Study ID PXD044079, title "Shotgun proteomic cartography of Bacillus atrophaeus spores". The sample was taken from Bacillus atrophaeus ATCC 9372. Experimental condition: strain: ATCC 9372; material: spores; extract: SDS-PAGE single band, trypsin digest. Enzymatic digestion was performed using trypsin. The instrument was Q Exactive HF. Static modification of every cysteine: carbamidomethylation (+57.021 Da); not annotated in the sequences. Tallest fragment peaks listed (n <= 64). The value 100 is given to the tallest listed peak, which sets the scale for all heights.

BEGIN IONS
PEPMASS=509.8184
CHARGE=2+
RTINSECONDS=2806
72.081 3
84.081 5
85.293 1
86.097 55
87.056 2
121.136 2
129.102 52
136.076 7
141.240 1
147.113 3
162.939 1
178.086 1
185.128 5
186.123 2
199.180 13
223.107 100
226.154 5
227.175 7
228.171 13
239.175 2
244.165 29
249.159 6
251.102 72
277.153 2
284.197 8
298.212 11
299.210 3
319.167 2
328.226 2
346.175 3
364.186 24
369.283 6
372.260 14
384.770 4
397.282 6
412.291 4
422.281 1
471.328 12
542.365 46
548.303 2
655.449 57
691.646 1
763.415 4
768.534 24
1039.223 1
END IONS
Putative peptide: SYILAVKPK (very strong)
Chemical formula: C49H83N11O12
Intensity explained: 96%
Bond coverage: 7 of 8
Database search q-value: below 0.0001
Protein's organism: Bacillus atrophaeus
Observed mass: 1017.622 Da
Residues the ladder does not order: S1-Y2
Marked peaks:
72.081 V immonium
84.081 K-17 immonium
86.097 L/I immonium
129.102 y1-18
136.076 Y immonium
147.113 y1
185.128 LA internal
199.180 IL-28 internal
223.107 a2
226.154 y2-18
227.175 IL internal
228.171 VK internal
244.165 y2
249.159 YI-28 internal
251.102 b2
277.153 YI internal
284.197 LAV internal
298.212 ILA internal
299.210 AVK internal
328.226 y6^2+
346.175 b3-18
364.186 b3
372.260 y3
384.770 y7^2+
397.282 ILAV internal
412.291 LAVK internal
471.328 y4
542.365 y5
548.303 b5
655.449 y6
768.534 y7